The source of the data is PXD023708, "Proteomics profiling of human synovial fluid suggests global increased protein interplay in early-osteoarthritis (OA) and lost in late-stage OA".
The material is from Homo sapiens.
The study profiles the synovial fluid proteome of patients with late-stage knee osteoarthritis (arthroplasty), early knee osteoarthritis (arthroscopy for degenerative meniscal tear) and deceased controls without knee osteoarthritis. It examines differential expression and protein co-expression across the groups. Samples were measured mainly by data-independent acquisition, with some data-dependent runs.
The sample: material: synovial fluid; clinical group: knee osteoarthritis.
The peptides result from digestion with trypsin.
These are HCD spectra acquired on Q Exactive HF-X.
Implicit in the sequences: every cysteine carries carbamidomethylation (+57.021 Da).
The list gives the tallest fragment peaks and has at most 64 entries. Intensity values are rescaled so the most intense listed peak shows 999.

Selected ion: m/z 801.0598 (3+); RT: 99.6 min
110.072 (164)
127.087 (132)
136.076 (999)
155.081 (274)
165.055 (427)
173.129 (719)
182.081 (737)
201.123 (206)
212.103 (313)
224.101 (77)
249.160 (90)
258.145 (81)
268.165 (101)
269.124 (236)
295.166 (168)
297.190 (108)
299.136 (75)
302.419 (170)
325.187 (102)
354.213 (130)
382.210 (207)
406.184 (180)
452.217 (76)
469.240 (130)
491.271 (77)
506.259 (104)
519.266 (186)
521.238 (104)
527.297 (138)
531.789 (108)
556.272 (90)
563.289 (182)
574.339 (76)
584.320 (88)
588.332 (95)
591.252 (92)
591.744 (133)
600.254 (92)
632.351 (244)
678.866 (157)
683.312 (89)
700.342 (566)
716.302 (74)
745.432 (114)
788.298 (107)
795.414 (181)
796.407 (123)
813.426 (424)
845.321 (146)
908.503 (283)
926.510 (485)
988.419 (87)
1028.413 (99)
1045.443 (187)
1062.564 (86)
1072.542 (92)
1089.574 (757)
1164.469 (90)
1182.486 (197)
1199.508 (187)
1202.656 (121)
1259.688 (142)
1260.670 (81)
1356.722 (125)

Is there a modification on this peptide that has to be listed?
None.

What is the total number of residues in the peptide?
It contains 23 residues.

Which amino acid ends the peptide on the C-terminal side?
Tyrosine, symbol Y.

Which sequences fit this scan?
SLGPNSCSANGPGLYLIHGPNLY - 99%

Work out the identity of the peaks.
182.081 -> y1 | 295.166 -> y2 | 506.259 -> y4 | 563.289 -> y5 | 700.342 -> y6 | 813.426 -> y7 | 926.510 -> y8 | 1089.574 -> y9 | 1202.656 -> y10 | 1259.688 -> y11 | 1356.722 -> y12 | 678.866 -> y12++ | 201.123 -> b2 | 258.145 -> b3 | 469.240 -> b5 | 556.272 -> b6 | 716.302 -> b7 | 988.419 -> b10 | 1045.443 -> b11 | 1199.508 -> b13 | 683.312 -> y6-NH3 | 796.407 -> y7-NH3 | 1072.542 -> y9-NH3 | 452.217 -> b5-NH3 | 1028.413 -> b11-NH3 | 1182.486 -> b13-NH3 | 173.129 -> a2 | 127.087 -> int GP-CO | 155.081 -> int GP | 212.103 -> int PN | 268.165 -> int LGP | 269.124 -> int GPN | 299.136 -> int PNS | 325.187 -> int PNL | 382.210 -> int LGPN | 406.184 -> int HGPN | 527.297 -> int YLIH | 110.072 -> imm. H | 136.076 -> imm. Y

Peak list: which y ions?
y1, y2, y4, y5, y6, y7, y8, y9, y10, y11 and y12.